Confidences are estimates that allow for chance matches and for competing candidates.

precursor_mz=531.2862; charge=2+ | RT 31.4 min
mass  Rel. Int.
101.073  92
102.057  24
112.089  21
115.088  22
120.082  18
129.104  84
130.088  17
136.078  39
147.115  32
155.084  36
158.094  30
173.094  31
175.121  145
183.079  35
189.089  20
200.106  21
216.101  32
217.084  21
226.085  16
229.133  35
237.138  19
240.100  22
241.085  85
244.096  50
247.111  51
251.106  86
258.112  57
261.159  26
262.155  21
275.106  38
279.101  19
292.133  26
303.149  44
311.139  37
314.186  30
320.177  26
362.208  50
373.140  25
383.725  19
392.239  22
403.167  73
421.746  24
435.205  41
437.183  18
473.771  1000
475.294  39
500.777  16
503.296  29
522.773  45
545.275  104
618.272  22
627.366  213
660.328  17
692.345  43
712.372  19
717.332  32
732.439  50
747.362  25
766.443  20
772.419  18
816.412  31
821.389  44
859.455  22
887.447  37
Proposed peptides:
#1 DYRPNAVAR, probability 0.99
Mods: none
Chemical formula: C45H72N16O14
Calculated monoisotopic mass: 1060.5414 Da
Error: +15.5 ppm
Share of listed intensity explained: 54%
Backbone bonds with an ion: 5 of 8
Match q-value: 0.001
Observed mass: 1060.558 Da
Order not fixed by the main ion series: P4-V7
Peak labels:
immonium R-NH3	112.089
immonium Y	136.078
y1-NH3	158.094
y1	175.121
y2-NH3	229.133
a2	251.106
b2	279.101
y6(2+)	314.186
int(YR)	320.177
y7-NH3(2+)	383.725
y7(2+)	392.239
b3	435.205
y8(2+)	473.771
prec-NH3(2+)	522.773
y6	627.366
y7-NH3	766.443
b7	816.412
a8	859.455
b8	887.447

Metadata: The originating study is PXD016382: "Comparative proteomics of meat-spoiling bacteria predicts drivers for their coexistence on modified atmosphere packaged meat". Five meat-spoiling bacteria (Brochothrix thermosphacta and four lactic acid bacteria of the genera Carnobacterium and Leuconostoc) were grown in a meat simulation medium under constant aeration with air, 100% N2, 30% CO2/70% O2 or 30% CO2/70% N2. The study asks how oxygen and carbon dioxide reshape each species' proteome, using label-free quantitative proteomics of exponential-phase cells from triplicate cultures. Conditions of this sample: material: bacterial cells; medium: meat simulation medium; time: exponential growth phase. The digestion used trypsin. Instrument used: Q Exactive HF-X. Fragmentation used: HCD.